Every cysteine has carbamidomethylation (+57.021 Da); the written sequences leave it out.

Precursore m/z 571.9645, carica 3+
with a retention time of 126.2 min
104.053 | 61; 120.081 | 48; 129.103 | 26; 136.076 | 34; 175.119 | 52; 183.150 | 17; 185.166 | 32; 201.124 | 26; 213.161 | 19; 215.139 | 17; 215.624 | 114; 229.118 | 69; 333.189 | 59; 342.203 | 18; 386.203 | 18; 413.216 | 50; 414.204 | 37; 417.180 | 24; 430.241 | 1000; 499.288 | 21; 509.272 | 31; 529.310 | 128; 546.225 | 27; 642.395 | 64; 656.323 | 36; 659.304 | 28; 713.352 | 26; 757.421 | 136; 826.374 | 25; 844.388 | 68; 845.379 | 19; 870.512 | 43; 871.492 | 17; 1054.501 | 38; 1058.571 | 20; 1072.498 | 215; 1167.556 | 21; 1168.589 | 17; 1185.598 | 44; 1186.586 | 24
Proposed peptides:
#1 AGN(deam)GLLEGMLDLVPSAR, 90%
Modified residues: deamidation on N3
Formula: C73H124N20O25S
Error: -2.9 ppm
Bond coverage: 10 of 16
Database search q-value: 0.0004
Precursor neutral mass: 1712.872 Da
Identified fragments:
104.053 imm M
175.119 y1
185.166 internal LV-CO
201.124 internal LD-CO
213.161 internal LV
215.624 y4²⁺
229.118 internal LD
333.189 y3
342.203 internal LDL
386.203 a5
413.216 y4-NH3
414.204 b5
417.180 internal GMLD
430.241 y4
509.272 b6-H2O
529.310 y5
642.395 y6
656.323 b7
713.352 b8
757.421 y7
826.374 b9-H2O
844.388 b9
870.512 y8
1054.501 b11-H2O
1058.571 y10
1072.498 b11
1185.598 b12

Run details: The peptides come from proteins digested with trypsin. Acquired on Orbitrap Exploris 480 with HCD.